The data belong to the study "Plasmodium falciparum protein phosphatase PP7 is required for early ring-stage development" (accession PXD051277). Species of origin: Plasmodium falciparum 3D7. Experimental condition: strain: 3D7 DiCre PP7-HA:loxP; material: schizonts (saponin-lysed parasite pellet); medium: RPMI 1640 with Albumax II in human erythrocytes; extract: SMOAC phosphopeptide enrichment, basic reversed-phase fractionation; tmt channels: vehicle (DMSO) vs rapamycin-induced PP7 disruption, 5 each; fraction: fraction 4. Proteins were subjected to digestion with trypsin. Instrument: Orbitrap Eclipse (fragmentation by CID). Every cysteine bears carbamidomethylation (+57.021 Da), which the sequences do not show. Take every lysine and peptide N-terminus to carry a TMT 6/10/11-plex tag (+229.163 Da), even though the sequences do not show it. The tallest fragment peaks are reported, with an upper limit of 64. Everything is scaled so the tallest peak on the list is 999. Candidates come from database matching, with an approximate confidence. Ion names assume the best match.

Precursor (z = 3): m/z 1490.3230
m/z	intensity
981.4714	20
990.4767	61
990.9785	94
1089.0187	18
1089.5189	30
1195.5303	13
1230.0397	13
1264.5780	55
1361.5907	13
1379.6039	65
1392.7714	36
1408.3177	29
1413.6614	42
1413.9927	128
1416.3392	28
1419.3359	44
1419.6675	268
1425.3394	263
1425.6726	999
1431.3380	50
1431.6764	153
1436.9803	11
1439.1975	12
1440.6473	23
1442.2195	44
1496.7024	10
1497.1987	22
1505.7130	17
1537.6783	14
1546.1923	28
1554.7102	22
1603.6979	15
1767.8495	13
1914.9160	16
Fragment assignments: 981.4714 -> b(12)-H2O++ | 990.4767 -> b(12)++ | 990.9785 -> b(12)++ iso1 | 1089.0187 -> b(14)-H3PO4++ | 1089.5189 -> b(14)-H3PO4++ iso1 | 1264.5780 -> b(8) | 1361.5907 -> b(9)-H2O | 1379.6039 -> b(9) | 1496.7024 -> y(21)-H3PO4++ | 1497.1987 -> y(21)-H3PO4++ iso1
Top hit: NENEYRNDDKQDNT(+79.97)NS(+79.97)FGNNNNYNCNIVNK (50%); NENEYRNDDKQDNT(+79.97)NSFGNNNNY(+79.97)NCNIVNK (5%); another sequence or form (45%)